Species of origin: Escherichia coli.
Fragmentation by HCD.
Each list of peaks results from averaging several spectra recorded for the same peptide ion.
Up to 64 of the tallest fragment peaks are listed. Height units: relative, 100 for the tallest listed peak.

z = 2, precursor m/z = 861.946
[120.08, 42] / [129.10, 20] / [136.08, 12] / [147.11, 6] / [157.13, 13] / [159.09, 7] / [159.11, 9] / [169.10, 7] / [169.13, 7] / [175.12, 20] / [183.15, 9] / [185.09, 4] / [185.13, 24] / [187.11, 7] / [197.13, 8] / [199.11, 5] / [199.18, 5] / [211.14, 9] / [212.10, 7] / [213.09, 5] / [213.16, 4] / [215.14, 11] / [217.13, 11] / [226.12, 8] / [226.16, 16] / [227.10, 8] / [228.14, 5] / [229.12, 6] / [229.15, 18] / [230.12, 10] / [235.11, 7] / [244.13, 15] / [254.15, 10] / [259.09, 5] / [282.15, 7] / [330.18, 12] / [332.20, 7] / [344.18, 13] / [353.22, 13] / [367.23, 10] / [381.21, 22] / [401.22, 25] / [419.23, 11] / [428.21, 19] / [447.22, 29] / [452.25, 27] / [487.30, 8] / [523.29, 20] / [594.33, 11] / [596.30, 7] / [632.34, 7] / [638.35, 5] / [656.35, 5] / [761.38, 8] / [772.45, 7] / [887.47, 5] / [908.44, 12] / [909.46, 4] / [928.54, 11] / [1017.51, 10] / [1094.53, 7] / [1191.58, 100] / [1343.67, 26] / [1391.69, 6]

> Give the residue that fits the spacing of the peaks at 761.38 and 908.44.
Gap of 147.06 observed, consistent with residue mass 147.07 for phenylalanine (F).

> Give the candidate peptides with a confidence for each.
  AIFSLPWFEAGTVER | 0.99

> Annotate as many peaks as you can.
120.08	imm F
157.13	a2+
159.09	imm W
175.12	y1+
185.13	b2+
212.10	AGT-H2O internal
230.12	AGT internal
332.20	b3+
401.22	b4-H2O+
419.23	b4+
596.30	y10++
632.34	y6+
761.38	y7+
908.44	y8+
909.46	y8+ isotope
1094.53	y9+
1191.58	y10+
1391.69	y12+

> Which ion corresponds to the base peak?
The signal at m/z 1191.58 corresponds to y10+, namely the last 10 residues (PWFEAGTVER), charge 1+.